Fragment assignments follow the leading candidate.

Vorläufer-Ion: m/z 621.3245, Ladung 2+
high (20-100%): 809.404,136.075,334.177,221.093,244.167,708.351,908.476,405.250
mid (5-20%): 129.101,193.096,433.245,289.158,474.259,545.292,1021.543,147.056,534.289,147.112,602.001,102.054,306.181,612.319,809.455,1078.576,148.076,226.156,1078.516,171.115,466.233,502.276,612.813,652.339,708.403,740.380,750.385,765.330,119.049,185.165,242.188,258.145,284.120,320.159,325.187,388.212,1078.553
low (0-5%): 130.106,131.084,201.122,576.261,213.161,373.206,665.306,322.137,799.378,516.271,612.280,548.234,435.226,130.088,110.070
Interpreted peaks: immonium E 102.054, y1-18 129.101, y1-17 130.088, immonium Y 136.075, y1 147.112, int(LV-28) 185.165, a2 193.096, int(VT) 201.122, int(LV) 213.161, b2 221.093, y2-18 226.156, y2 244.167, a3 306.181, b3 334.177, y3 373.206, a4 405.250, b4 433.245, int(VTYA) 435.226, y4 474.259, y9-18(2+) 502.276, b5-18 516.271, b5 534.289, y5 545.292, precursor-18(2+) 612.319, precursor-17(2+) 612.813, y6 708.351, b7-18 750.385, y7 809.404, y8 908.476, y9 1021.543, y10 1078.576
Likeliest peptide: YGLVTYATEPK - firm
PTMs: none | Calculated mass: 1240.6340 Da | Share of listed intensity explained: 78% | Bonds covered: 10 of 10 | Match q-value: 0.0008

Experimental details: The protein sample was treated with trypsin for digestion. Fragmentation used: HCD.